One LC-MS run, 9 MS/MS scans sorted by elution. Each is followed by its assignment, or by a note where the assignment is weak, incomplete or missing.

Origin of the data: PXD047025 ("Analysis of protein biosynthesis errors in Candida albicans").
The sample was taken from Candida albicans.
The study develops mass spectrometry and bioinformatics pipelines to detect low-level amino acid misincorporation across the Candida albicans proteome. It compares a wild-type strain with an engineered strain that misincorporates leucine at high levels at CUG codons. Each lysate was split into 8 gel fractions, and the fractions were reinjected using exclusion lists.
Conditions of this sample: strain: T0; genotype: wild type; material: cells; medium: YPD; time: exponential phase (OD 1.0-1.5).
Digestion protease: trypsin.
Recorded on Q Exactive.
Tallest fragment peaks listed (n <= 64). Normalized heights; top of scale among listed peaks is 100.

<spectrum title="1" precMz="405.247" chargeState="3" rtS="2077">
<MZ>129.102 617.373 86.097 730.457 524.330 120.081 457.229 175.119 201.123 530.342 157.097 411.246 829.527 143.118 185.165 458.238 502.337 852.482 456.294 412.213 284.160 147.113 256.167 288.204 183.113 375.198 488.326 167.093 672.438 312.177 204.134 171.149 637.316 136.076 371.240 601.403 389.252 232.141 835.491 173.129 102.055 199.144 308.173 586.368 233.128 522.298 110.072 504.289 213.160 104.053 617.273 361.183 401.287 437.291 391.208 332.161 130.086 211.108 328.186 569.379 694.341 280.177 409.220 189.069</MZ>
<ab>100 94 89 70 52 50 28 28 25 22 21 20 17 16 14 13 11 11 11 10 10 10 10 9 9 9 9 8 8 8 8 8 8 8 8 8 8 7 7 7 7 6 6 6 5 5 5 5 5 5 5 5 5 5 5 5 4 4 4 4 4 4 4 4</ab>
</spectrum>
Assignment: GVEVVISGK(cam)LR (prob. 0.75)
Fragment ions: {"86.097": "imm L/I", "102.055": "imm E", "129.102": "a2+", "157.097": "b2+", "171.149": "internal VV-CO", "173.129": "internal IS-CO", "175.119": "y1+", "183.113": "internal IS-H2O", "185.165": "internal VI-CO", "199.144": "internal VV", "201.123": "internal IS", "213.160": "internal VI", "288.204": "y2+", "328.186": "internal VEV", "456.294": "y3-NH3+", "530.342": "y4+", "617.373": "y5+", "730.457": "y6+", "829.527": "y7+"}

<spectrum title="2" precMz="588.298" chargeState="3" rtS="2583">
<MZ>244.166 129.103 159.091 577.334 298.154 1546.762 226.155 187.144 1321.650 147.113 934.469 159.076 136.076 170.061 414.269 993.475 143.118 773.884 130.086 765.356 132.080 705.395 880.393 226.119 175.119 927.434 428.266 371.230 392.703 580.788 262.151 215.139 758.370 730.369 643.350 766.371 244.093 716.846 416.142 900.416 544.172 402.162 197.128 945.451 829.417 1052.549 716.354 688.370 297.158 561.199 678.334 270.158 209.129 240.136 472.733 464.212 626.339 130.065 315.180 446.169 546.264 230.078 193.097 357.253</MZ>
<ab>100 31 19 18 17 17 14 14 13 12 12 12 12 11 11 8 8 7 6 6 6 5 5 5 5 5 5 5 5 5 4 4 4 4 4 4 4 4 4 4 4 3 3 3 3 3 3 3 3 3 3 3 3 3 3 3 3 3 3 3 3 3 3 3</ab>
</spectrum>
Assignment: unknown

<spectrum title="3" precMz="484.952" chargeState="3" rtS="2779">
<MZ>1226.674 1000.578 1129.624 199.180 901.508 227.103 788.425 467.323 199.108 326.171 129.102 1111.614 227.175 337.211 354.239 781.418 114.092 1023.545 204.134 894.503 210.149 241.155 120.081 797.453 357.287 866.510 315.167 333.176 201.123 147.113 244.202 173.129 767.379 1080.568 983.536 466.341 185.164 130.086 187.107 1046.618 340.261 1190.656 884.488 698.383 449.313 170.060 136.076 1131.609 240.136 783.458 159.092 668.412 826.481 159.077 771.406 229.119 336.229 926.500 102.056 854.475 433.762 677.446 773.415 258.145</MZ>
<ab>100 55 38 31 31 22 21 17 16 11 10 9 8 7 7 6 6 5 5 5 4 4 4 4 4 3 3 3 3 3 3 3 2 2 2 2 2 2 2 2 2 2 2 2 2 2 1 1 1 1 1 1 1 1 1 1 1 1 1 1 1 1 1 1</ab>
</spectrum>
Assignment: LIPEVIGREIE(cam)K (prob. 0.70)
Fragment ions: {"102.056": "imm E", "129.102": "y1-H2O+", "130.086": "y1-NH3+", "147.113": "y1+", "199.108": "internal PE-CO", "199.180": "a2+", "201.123": "internal EV-CO", "227.103": "internal PE", "227.175": "b2+", "229.119": "internal EV", "315.167": "y2-H2O+", "326.171": "internal PEV", "333.176": "y2+", "771.406": "y6-NH3+", "788.425": "y6+", "884.488": "y7-NH3+", "901.508": "y7+", "1000.578": "y8+", "1111.614": "y9-H2O+", "1129.624": "y9+", "1226.674": "y10+"}

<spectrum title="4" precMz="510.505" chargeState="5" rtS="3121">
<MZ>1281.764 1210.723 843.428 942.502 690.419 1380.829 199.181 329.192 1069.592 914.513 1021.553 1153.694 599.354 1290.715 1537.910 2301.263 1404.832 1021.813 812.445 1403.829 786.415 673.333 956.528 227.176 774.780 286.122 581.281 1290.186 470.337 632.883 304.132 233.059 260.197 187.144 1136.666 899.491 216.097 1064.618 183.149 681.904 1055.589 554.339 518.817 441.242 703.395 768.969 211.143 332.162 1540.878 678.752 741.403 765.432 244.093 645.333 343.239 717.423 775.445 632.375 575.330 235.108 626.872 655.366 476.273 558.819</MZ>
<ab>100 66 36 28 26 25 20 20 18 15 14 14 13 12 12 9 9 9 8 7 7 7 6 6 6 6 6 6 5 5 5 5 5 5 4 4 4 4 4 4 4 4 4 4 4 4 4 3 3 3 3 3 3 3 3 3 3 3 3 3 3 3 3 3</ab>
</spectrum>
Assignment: IISSDARGVIGVVAGGGRID(cam)KPLLK (prob. 0.25) / IISSDARGVIGVVAGGGRIDK(cam)PLLK (prob. 0.15)
The peaks do not settle the modification site.
Fragment ions, taking the likeliest candidate: {"183.149": "internal PL-CO", "187.144": "y3++", "199.181": "a2+", "211.143": "internal PL", "227.176": "b2+", "260.197": "y2+", "441.242": "b9-H2O++", "470.337": "y4+", "632.375": "y12-H2O++", "681.904": "y13-H2O++", "768.969": "y15++", "774.780": "y23+++", "899.491": "b9+", "1069.592": "b11+", "1136.666": "y10-NH3+", "1153.694": "y10+", "1210.723": "y11+", "1281.764": "y12+", "1380.829": "y13+"}

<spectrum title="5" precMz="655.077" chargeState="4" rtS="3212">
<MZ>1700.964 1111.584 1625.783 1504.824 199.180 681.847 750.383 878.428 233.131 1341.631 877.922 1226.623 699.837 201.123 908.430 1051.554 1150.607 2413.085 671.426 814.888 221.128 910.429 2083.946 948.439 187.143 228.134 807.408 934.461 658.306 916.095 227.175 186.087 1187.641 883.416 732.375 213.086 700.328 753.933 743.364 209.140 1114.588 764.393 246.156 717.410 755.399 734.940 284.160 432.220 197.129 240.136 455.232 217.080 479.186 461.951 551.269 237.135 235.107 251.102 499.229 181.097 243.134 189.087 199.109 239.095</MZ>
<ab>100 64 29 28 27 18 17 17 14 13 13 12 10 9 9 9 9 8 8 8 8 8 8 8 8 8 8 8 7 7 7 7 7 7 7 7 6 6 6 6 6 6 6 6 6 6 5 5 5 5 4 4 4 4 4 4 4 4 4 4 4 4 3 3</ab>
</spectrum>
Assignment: HVPTVSEIENLD(cam)DPSRIPEGEAR (prob. 0.30) / HVPTVSEIENLDD(cam)PSRIPEGEAR (prob. 0.05)
The peaks do not settle the modification site.
Fragment ions, taking the likeliest candidate: {"209.140": "a2+", "237.135": "b2+", "246.156": "y2+", "432.220": "y4+", "658.306": "y6+", "699.837": "y12++", "732.375": "b7-H2O+", "750.383": "b7+", "877.922": "y15++", "878.428": "y15++ M+1", "934.461": "y16++", "1111.584": "y10+", "1226.623": "y11+", "1625.783": "y14+"}

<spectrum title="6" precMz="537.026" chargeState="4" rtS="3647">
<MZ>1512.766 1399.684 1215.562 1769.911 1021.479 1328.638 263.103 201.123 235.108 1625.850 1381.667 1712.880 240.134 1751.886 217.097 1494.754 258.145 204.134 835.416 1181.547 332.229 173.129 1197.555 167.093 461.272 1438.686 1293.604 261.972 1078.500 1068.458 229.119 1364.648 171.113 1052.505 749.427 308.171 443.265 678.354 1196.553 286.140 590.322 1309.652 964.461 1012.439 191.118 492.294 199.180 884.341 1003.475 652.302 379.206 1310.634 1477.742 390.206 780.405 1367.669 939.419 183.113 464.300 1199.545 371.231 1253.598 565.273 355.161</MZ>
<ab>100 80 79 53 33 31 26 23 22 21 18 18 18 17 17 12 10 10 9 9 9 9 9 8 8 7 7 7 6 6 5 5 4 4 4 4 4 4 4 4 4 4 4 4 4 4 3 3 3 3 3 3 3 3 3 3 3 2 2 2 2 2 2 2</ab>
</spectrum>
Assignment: FDLGSLLALH(cam)GEGSTEEKGK (prob. 0.55) / FDLGSLLALHGE(cam)GSTEEKGK (prob. 0.15)
The peaks do not settle the modification site.
Fragment ions, taking the likeliest candidate: {"171.113": "internal LG", "173.129": "internal SL-CO", "183.113": "internal SL-H2O", "201.123": "internal SL", "204.134": "y2+", "229.119": "internal DL", "235.108": "a2+", "240.134": "internal EK-H2O", "258.145": "internal EK", "263.103": "b2+", "286.140": "internal DLG", "308.171": "internal LH(cam)", "332.229": "y3+", "371.231": "internal LGSL", "443.265": "y4-H2O+", "461.272": "y4+", "492.294": "internal LALH(cam)", "835.416": "y8+", "964.461": "y9+", "1003.475": "y10-H2O+", "1021.479": "y10+", "1197.555": "y11-H2O+", "1215.562": "y11+", "1310.634": "y12-H2O+", "1328.638": "y12+", "1381.667": "y13-H2O+", "1399.684": "y13+", "1494.754": "y14-H2O+", "1512.766": "y14+", "1625.850": "y15+", "1712.880": "y16+", "1751.886": "y17-H2O+", "1769.911": "y17+"}

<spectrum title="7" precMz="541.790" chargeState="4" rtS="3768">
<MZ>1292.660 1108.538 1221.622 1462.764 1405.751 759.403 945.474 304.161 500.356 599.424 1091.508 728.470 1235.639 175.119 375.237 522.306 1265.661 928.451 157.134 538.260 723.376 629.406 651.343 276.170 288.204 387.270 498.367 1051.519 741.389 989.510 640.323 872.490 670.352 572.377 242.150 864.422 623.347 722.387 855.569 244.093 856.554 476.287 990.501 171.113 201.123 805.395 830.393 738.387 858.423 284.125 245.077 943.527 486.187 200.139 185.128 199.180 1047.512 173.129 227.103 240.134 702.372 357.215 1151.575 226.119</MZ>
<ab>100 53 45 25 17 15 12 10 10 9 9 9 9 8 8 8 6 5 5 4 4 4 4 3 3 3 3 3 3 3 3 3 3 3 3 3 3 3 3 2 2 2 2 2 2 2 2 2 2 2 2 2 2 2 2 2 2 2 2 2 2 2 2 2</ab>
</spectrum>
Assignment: FKLSPEGIAIYAE(cam)RVEER (prob. 0.35) / FKLSPEGIAIYAERVE(cam)ER (prob. 0.35)
The peaks do not settle the modification site.
Fragment ions, taking the likeliest candidate: {"157.134": "internal IA-CO", "171.113": "internal GI", "173.129": "internal LS-CO", "175.119": "y1+", "185.128": "internal IA", "201.123": "internal LS", "227.103": "internal PE", "242.150": "internal GIA", "276.170": "b2+", "284.125": "internal PEG", "304.161": "y2+", "476.287": "b4+", "723.376": "y12-NH3++", "741.389": "b7-H2O+", "759.403": "b7+", "872.490": "b8+", "928.451": "y7-NH3+", "943.527": "b9+", "945.474": "y7+", "1091.508": "y8-NH3+", "1108.538": "y8+", "1221.622": "y9+", "1292.660": "y10+", "1405.751": "y11+", "1462.764": "y12+"}

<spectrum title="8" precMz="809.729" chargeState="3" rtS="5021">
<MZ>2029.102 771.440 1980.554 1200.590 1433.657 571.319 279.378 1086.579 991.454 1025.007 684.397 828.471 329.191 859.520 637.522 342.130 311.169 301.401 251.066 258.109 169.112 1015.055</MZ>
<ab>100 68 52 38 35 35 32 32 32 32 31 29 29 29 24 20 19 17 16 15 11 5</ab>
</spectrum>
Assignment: ESQDYIIDVYNSDLSILEGPR with an M+1 precursor (prob. 0.90)
Mods: none | Chemical formula: C106H164N26O39 | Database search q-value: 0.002 | From protein: Dolichyl-diphosphooligosaccharide--protein glycotransferase (CAALFM_C306410CA, A0A1D8PKN1) | Order not shown by the fragments: E1-N11, S12-L14, L17-E18, G19-R21
Fragment ions: {"329.191": "y3+", "571.319": "y5+", "684.397": "y6+", "771.440": "y7+", "1086.579": "y10+"}

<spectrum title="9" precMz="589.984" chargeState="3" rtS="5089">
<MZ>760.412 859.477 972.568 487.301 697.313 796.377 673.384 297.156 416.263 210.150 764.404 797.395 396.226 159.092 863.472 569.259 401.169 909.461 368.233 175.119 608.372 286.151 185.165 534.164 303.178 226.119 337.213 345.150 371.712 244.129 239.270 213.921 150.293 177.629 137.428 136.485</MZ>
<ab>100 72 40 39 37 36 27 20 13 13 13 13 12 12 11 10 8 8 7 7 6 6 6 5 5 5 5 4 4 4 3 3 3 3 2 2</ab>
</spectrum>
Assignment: N(deam)GVEPAQVLVSWAIQR (prob. 0.98)
Mods: deamidation on N1 | Chemical formula: C79H126N22O24 | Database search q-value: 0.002 | From protein: Glycerol 2-dehydrogenase (NADP(+)) (GCY1, Q5ADT4) | Order not shown by the fragments: N1-E4, P5-A6
Fragment ions: {"159.092": "imm W", "175.119": "y1+", "244.129": "a3+", "286.151": "y2-NH3+", "297.156": "internal PAQ", "303.178": "y2+", "396.226": "internal PAQV", "401.169": "b4+", "416.263": "y3+", "487.301": "y4+", "569.259": "b6+", "673.384": "y5+", "697.313": "b7+", "760.412": "y6+", "796.377": "b8+", "859.477": "y7+", "909.461": "b9+", "972.568": "y8+"}